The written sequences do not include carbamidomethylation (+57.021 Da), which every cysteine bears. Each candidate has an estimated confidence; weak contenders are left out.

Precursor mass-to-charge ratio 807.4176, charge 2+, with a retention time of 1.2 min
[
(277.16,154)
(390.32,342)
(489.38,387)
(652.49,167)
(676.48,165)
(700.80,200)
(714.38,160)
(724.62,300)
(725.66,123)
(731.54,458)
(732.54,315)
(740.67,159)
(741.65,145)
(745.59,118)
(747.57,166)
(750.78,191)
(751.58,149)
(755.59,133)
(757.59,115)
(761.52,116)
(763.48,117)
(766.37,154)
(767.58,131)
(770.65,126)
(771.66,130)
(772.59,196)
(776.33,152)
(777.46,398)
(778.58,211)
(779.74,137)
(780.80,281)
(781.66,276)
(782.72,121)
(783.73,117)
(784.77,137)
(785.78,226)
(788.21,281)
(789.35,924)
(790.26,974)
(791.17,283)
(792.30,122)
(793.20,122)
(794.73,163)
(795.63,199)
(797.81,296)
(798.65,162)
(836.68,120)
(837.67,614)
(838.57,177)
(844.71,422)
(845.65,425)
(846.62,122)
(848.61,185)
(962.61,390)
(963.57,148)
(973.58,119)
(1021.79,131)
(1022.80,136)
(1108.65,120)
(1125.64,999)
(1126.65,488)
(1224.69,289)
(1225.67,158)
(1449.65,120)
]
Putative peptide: (+42.01)-AYLVYNATDTLTVK
ID confidence: 80%
Close rivals: -
Measured neutral mass: 1612.821 Da
Interpreted peaks:
1125.64: y10
837.67: b7
1126.65: y10 13C
777.46: y7
962.61: y9
489.38: b4
390.32: b3
1224.69: y11
778.58: y7 13C
848.61: y8
838.57: b7 13C
652.49: b5
676.48: y6
1225.67: y11 13C
277.16: b2
766.37: b6
963.57: y9 13C
1108.65: y10-NH3

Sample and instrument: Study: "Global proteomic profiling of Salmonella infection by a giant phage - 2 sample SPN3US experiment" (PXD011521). The study profiles the proteome of Salmonella enterica serovar Typhimurium cells infected with the giant phage SPN3US. It compares them with an uninfected culture at 20 minutes post infection. Each sample's gel lane was cut into six slices that were analysed separately. Enzymatic digestion was performed using trypsin. Data were collected on LTQ Orbitrap Velos. Fragment tolerance: 0.5 m/z.